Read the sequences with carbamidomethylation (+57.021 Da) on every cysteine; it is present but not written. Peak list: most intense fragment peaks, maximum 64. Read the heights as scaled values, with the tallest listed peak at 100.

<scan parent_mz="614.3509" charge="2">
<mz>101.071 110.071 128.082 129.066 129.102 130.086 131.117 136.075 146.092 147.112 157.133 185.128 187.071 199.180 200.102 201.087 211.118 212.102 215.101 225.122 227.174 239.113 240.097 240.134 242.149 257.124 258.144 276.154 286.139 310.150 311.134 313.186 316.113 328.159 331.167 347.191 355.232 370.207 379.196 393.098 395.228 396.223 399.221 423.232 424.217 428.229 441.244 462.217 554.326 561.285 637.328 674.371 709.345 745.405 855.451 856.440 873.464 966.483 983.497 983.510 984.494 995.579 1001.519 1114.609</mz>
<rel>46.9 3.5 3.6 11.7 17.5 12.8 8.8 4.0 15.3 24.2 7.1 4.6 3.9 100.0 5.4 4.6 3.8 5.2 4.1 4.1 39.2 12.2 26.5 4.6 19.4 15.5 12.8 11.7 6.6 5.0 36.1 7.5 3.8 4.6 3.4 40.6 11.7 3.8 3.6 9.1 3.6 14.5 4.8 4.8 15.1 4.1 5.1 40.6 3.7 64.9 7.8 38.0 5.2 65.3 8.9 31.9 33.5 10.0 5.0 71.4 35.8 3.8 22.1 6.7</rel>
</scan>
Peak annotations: y1 at 147.112, y2 at 276.154, y6 at 674.371, y7 at 745.405, y8 at 873.464, y9 at 1001.519, y10 at 1114.609, b2 at 227.174, b3 at 355.232, b5 at 554.326, y1-H2O at 129.102, y1-NH3 at 130.086, y2-H2O at 258.144, y8-H2O at 855.451, y8-NH3 at 856.440, y8-H2O++ at 428.229, y9-H2O at 983.510, y9-NH3 at 984.494, a2 at 199.180, int. QA at 200.102, int. AE at 201.087, int. LQ at 242.149, int. QQ at 257.124, int. QQA at 328.159, int. LQQ at 370.207, int. VAEV at 399.221, int. LQQA at 441.244, Imm-Q at 101.071
Proposed sequence: ILQQAVAEVEK (99%)
Modifications: none; Precursor mass error: +0.2 ppm; Explained intensity: 61%; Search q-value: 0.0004; Protein match: ATP synthase subunit 4 (DASC09_008300, A0AAV5QEX5); Observed mass: 1226.687 Da; Residues the ladder does not order: V6-V9

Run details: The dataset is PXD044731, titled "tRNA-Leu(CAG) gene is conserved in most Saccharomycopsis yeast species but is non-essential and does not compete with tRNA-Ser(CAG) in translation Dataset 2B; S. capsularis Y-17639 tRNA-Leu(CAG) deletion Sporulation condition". The analysed material came from Saccharomycopsis capsularis. Sample conditions: strain: NRRL Y-17639; genotype: tRNA-Leu(CAG) deletion; material: cells; treatment: sporulation condition; medium: YM agar; time: 24 days at 25 °C. Proteins were proteolysed with trypsin. Analysis was carried out on Q Exactive. Charge deconvolution was applied to those fragments whose charge was readable.